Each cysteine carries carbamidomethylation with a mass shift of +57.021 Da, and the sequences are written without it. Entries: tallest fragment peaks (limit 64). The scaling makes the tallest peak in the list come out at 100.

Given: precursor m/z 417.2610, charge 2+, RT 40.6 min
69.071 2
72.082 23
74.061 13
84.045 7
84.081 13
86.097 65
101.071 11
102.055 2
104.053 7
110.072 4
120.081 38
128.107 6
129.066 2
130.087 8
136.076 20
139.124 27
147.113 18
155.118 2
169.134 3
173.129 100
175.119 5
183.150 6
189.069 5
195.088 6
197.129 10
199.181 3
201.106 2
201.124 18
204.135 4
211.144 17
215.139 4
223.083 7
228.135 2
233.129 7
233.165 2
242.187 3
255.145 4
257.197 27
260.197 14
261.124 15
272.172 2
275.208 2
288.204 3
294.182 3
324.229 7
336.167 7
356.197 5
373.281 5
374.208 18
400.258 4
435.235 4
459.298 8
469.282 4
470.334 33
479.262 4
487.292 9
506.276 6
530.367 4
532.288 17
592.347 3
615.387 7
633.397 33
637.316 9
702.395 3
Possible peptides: {"TVYPLIK": 0.99}
Modified residues: none; Elemental formula: C41H68N8O10; Calculated mass: 832.5058 Da; Matched intensity: 61%; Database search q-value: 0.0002; Neutral mass: 832.507 Da
Annotation:
69.071 2 ?
72.082 23 imm(V)
74.061 13 a1
84.045 7 ?
84.081 13 imm(K-NH3)
86.097 65 imm(L/I)
101.071 11 ?
102.055 2 ?
104.053 7 ?
110.072 4 ?
120.081 38 ?
128.107 6 ?
129.066 2 ?
130.087 8 y1-NH3
136.076 20 imm(Y)
139.124 27 ?
147.113 18 y1
155.118 2 ?
169.134 3 ?
173.129 100 a2
175.119 5 ?
183.150 6 internal PL-CO
189.069 5 ?
195.088 6 ?
197.129 10 ?
199.181 3 ?
201.106 2 ?
201.124 18 b2
204.135 4 ?
211.144 17 internal PL
215.139 4 ?
223.083 7 ?
228.135 2 ?
233.129 7 internal YP-CO
233.165 2 ?
242.187 3 y2-H2O
255.145 4 ?
257.197 27 ?
260.197 14 y2
261.124 15 internal YP
272.172 2 ?
275.208 2 ?
288.204 3 ?
294.182 3 ?
324.229 7 internal PLI
336.167 7 ?
356.197 5 ?
373.281 5 y3
374.208 18 internal YPL
400.258 4 ?
435.235 4 ?
459.298 8 ?
469.282 4 ?
470.334 33 y4
479.262 4 ?
487.292 9 internal YPLI
506.276 6 ?
530.367 4 ?
532.288 17 ?
592.347 3 ?
615.387 7 ?
633.397 33 y5
637.316 9 ?
702.395 3 ?

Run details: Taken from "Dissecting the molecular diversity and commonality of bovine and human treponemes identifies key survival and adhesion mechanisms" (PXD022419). The sample: organism: Treponema phagedenis; material: cell pellet. The peptides result from digestion with trypsin. The peptides were measured on Q Exactive.